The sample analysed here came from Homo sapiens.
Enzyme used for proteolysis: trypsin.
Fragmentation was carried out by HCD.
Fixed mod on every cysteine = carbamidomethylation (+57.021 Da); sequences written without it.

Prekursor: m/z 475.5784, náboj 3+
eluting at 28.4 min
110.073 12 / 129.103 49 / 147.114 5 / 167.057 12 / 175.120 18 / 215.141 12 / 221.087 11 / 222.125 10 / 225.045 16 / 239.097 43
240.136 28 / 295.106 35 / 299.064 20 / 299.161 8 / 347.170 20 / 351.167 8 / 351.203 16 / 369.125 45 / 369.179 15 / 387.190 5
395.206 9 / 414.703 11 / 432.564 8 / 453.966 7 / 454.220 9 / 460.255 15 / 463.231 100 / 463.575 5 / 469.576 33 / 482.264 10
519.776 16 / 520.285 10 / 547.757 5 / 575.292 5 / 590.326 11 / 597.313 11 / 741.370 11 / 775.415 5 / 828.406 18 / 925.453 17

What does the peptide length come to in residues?
Number of residues: 13.

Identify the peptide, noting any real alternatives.
EKELPSGSHIGDR (0.99)

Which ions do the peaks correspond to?
H immonium 110.073 | y1 175.120 | b2-H2O 240.136 | b5++ 299.161 | y3 347.170 | b3-H2O 369.179 | b3 387.190 | int GSHI 395.206 | b8++ 414.703 | y12+++ 432.564 | y9-H2O++ 454.220 | y4 460.255 | y9++ 463.231 | parent-H2O+++ 469.576 | b4-H2O 482.264 | y10++ 519.776 | y11-H2O++ 575.292 | b5 597.313 | b7 741.370 | b8 828.406 | y9 925.453